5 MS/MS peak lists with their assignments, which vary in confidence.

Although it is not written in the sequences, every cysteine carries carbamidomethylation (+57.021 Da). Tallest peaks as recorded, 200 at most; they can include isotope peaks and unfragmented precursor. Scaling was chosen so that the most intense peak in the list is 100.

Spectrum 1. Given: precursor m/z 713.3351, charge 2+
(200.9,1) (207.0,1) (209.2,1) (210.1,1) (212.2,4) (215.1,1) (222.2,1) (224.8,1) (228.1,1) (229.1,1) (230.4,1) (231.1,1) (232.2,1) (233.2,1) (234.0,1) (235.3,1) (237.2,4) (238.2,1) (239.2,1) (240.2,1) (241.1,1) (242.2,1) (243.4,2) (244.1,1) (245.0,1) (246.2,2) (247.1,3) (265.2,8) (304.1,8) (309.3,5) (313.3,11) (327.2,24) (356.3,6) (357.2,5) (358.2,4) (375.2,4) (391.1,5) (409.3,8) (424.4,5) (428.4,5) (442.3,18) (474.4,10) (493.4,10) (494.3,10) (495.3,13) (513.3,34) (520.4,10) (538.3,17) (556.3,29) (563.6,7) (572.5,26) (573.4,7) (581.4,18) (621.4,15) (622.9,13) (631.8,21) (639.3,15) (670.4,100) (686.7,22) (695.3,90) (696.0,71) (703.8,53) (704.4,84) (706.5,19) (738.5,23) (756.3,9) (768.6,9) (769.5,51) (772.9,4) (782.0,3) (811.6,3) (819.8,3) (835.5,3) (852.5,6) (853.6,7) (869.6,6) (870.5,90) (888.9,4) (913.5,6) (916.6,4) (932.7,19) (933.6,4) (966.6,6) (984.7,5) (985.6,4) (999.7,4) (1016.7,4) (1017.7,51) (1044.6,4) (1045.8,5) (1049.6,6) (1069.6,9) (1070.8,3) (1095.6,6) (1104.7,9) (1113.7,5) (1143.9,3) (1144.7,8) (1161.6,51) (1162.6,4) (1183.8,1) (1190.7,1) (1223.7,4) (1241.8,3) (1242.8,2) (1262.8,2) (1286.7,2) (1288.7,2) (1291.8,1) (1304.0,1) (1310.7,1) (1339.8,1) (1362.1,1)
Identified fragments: {"313.3": "y2", "442.3": "y3", "670.4": "y5", "769.5": "y6", "870.5": "y7", "1017.7": "y8", "1104.7": "y9", "1161.6": "y10", "581.4": "y10++", "631.8": "y11++", "265.2": "b2", "409.3": "b4", "756.3": "b7", "984.7": "b9", "1241.8": "b11", "424.4": "y3-H2O", "999.7": "y8-H2O", "1144.7": "y10-NH3", "572.5": "y10-H2O++", "622.9": "y11-H2O++", "304.1": "b3-H2O", "538.3": "b5-H2O", "639.3": "b6-H2O", "738.5": "b7-H2O", "966.6": "b9-H2O", "1095.6": "b10-H2O", "1223.7": "b11-H2O", "237.2": "a2", "556.3": "y4 or b5", "704.4": "prec-H2O++", "985.6": "b9 isotope", "1162.6": "y10 isotope", "1242.8": "b11 isotope"}
Leading candidate: YTGSFTVNNEQR[Label:13C(6)15N(4)]
Estimated confidence: 99%
Other possibilities: nothing close
Matched intensity: 55%
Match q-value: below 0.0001

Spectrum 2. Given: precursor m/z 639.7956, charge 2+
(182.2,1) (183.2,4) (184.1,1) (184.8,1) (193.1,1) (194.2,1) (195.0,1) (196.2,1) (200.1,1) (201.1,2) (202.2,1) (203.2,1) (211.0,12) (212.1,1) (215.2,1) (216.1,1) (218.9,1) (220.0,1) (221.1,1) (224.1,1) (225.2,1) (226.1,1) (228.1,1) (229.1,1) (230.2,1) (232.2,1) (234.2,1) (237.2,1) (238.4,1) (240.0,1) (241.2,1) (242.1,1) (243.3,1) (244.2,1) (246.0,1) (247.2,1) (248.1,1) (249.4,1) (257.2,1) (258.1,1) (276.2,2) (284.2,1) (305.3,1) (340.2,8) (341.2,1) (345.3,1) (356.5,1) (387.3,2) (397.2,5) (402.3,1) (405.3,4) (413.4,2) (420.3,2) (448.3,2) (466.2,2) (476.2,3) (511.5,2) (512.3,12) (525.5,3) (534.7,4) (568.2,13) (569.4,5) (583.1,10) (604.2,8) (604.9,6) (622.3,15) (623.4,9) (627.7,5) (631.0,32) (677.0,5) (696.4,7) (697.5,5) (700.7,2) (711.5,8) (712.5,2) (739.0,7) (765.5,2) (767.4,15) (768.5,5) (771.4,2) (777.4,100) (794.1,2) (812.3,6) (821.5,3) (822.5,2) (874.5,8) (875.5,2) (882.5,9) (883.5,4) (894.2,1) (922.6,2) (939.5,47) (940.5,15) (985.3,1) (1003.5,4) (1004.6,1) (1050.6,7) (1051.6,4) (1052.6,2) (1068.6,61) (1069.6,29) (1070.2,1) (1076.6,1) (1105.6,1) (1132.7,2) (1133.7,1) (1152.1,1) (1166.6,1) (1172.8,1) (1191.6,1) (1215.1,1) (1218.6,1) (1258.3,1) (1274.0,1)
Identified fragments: {"405.3": "y3", "568.2": "y4", "696.4": "y5", "767.4": "y6", "882.5": "y7", "939.5": "y8", "1068.6": "y9", "534.7": "y9++", "211.0": "b2", "340.2": "b3", "397.2": "b4", "512.3": "b5", "711.5": "b7", "874.5": "b8", "1003.5": "b9", "387.3": "y3-H2O", "1050.6": "y9-H2O", "183.2": "a2", "631.0": "prec-H2O++", "569.4": "y4 isotope", "712.5": "b7 isotope", "768.5": "y6 isotope", "875.5": "b8 isotope", "883.5": "y7 isotope", "940.5": "y8 isotope", "1004.6": "b9 isotope", "1051.6": "y9-H2O isotope", "1069.6": "y9 isotope"}
Leading candidate: [Delta:H(2)C(2)]-ALEGDAQYEEK
Estimated confidence: 65%
Other possibilities: nothing close

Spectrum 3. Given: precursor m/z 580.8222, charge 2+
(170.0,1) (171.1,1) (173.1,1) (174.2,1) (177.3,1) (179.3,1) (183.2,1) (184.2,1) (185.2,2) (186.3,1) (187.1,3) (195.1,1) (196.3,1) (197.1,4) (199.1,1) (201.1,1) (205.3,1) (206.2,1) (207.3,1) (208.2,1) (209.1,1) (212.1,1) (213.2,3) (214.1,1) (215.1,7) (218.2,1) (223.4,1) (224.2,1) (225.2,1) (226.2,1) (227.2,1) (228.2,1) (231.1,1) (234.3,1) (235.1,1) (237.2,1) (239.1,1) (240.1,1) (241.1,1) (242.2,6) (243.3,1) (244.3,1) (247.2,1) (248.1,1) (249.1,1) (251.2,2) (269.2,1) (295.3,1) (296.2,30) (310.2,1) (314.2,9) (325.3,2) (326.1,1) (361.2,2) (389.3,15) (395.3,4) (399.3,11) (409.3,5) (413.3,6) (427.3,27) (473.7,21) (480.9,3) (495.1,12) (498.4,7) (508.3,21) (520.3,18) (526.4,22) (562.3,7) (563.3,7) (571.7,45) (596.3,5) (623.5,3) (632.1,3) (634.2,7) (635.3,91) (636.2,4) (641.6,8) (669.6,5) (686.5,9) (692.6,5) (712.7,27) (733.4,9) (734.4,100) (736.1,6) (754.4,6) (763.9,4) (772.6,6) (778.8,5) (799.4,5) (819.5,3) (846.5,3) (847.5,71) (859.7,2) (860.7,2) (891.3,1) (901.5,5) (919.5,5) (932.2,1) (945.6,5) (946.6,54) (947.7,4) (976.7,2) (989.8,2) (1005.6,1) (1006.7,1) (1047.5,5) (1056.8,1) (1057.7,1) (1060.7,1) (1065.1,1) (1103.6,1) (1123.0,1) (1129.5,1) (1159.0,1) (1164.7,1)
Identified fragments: {"185.2": "y1", "242.2": "y2", "389.3": "y3", "520.3": "y4", "635.3": "y5", "734.4": "y6", "847.5": "y7", "946.6": "y8", "473.7": "y8++", "1047.5": "y9", "215.1": "b2", "314.2": "b3", "427.3": "b4", "526.4": "b5", "641.6": "b6", "772.6": "b7", "919.5": "b8", "976.7": "b9", "197.1": "b2-H2O", "296.2": "b3-H2O", "409.3": "b4-H2O", "508.3": "b5-H2O", "623.5": "b6-H2O", "754.4": "b7-H2O", "901.5": "b8-H2O", "399.3": "a4", "498.4": "a5", "571.7": "prec-H2O++", "636.2": "y5 isotope", "947.7": "y8 isotope"}
Leading candidate: LTVLVDMFGR[Label:13C(6)15N(4)]
Estimated confidence: 99%
Other possibilities: nothing close
Matched intensity: 77%
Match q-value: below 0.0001

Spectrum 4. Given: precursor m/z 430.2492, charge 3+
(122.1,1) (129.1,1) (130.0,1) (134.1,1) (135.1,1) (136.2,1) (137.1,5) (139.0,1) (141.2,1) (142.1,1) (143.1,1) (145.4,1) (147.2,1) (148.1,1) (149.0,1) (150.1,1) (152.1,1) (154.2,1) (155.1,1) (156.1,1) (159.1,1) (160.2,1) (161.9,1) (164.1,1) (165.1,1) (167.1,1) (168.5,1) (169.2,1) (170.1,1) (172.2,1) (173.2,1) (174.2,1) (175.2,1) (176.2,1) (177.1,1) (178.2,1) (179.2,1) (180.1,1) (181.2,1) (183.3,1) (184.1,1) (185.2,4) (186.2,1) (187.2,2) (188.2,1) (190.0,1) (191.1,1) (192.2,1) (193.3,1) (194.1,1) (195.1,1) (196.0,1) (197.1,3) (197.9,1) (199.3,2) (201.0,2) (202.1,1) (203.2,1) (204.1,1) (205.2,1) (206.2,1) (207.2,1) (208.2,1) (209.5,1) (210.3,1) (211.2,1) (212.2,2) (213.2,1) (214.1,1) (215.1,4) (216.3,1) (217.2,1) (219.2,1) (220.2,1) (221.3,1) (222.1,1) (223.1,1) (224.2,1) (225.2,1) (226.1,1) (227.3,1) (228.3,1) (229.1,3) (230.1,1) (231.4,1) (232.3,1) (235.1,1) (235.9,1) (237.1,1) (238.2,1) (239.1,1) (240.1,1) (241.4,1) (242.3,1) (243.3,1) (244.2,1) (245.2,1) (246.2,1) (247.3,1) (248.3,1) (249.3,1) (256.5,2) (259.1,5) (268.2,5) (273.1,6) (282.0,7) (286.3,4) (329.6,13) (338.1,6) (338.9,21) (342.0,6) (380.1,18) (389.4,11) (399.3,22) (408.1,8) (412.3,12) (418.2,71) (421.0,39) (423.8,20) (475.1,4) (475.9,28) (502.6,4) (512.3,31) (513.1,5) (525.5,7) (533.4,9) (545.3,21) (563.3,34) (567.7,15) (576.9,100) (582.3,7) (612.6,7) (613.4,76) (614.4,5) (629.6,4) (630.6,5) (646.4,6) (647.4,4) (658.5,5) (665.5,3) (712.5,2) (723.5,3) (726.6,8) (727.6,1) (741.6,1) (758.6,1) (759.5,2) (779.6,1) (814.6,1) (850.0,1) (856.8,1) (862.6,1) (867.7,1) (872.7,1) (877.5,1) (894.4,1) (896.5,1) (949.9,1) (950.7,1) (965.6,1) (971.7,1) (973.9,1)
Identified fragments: {"185.2": "y1", "286.3": "y2", "399.3": "y3", "512.3": "y4", "613.4": "y5", "726.6": "y6", "475.9": "y8++", "533.4": "y9++", "576.9": "y10++", "563.3": "b5", "338.9": "b6++", "389.4": "b7++", "502.6": "b9++", "268.2": "y2-H2O", "545.3": "b5-H2O", "658.5": "b6-H2O", "759.5": "b7-H2O", "513.1": "y4 isotope", "614.4": "y5 isotope", "727.6": "y6 isotope"}
Leading candidate: K[Label:13C(6)15N(2)]SDSHITILTR[Label:13C(6)15N(4)]
Estimated confidence: 99%
Other possibilities: nothing close
Matched intensity: 53%
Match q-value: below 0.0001

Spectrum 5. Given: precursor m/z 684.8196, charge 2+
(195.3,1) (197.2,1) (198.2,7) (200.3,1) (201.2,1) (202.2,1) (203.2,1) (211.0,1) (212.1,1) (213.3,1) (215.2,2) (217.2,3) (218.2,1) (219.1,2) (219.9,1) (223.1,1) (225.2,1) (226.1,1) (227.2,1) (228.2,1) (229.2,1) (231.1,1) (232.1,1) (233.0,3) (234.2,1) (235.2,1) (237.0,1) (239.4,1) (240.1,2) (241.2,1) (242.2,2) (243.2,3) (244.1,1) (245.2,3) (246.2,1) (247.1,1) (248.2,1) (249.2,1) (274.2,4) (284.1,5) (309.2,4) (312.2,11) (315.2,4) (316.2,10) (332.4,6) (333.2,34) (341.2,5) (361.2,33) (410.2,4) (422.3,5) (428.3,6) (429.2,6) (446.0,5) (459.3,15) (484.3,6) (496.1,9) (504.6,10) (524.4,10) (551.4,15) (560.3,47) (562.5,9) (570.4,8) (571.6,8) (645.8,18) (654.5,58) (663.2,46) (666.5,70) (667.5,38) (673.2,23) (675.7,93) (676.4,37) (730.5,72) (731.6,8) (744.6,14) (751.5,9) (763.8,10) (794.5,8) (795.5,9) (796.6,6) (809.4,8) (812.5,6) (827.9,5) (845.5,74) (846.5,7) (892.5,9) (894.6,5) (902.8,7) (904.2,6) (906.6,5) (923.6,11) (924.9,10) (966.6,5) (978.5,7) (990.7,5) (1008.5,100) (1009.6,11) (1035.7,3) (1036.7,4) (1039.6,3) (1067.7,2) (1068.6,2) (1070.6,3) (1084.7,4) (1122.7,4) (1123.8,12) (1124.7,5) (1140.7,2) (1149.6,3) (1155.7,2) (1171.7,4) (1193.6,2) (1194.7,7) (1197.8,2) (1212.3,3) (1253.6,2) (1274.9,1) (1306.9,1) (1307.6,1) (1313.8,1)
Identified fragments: {"312.2": "y2", "459.3": "y3", "560.3": "y4", "730.5": "y6", "845.5": "y7", "1008.5": "y8", "1171.7": "y9", "198.2": "b2", "361.2": "b3", "524.4": "b4", "809.4": "b7", "1194.7": "b10", "892.5": "b8-H2O", "1039.6": "b9-H2O", "333.2": "a3", "675.7": "prec-H2O++", "731.6": "y6 isotope", "846.5": "y7 isotope", "1009.6": "y8 isotope"}
Leading candidate: [Delta:H(2)C(2)]-NGYYDGITFHR
Estimated confidence: 85%
Other possibilities: nothing close
Matched intensity: 46%
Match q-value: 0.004

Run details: The sample was obtained from Staphylococcus aureus subsp. aureus str. Newman. Proteins were subjected to digestion with trypsin. Fragment masses are of low resolution, good to about 0.5 m/z.